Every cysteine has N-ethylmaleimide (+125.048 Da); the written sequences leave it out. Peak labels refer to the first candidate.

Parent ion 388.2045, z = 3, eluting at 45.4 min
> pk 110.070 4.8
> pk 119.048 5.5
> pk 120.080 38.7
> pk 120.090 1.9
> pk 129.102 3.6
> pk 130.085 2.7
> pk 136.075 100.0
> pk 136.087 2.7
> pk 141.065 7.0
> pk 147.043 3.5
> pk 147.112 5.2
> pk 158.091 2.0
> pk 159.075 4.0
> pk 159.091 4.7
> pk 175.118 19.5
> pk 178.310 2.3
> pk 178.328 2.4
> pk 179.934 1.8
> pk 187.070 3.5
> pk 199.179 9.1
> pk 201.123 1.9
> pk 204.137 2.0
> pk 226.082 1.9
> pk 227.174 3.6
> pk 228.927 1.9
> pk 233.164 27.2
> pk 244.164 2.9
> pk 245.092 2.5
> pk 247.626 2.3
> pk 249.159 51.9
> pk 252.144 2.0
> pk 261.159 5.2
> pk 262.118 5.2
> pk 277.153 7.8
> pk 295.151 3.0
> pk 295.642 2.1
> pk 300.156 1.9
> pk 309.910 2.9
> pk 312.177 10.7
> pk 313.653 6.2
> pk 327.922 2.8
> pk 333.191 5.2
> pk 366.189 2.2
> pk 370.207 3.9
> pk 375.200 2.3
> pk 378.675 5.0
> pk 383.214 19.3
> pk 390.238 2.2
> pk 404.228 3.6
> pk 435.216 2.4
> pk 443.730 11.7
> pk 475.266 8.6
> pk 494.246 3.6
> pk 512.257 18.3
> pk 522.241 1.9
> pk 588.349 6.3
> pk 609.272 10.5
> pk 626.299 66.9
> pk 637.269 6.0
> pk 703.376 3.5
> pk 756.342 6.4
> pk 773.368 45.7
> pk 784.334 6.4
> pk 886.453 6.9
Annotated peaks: 175.12 -> y1, 312.18 -> y2, 383.21 -> y3, 512.26 -> y4, 626.30 -> y5, 313.65 -> y5++, 773.37 -> y6, 886.45 -> y7, 443.73 -> y7++, 277.15 -> b2, 390.24 -> b3, 158.09 -> y1-NH3, 295.15 -> y2-NH3, 366.19 -> y3-NH3, 494.25 -> y4-H2O, 247.63 -> y4-H2O++, 609.27 -> y5-NH3, 756.34 -> y6-NH3, 378.68 -> y6-NH3++, 435.22 -> y7-NH3++, 249.16 -> a2, 199.18 -> internal-IL-CO, 227.17 -> internal-IL, 233.16 -> internal-LF-CO, 261.16 -> internal-LF, 262.12 -> internal-FN, 375.20 -> internal-LFN, 110.07 -> H immonium, 120.08 -> F immonium, 136.08 -> Y immonium
Ranked matches:
1) YILFNEAHR	99%
Monoisotopic mass: 1161.5931 Da; Mass error: -1.2 ppm; Organism: Rhodotorula toruloides; Residues the ladder does not order: Y1-I2

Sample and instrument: Organisms in this study: Yarrowia lipolytica and Rhodotorula toruloides. Sample conditions: strain: IFO0880; material: cells; method: label-free data-dependent acquisition, Orbitrap Fusion Lumos. The protease used was trypsin. MS/MS fragmentation: HCD.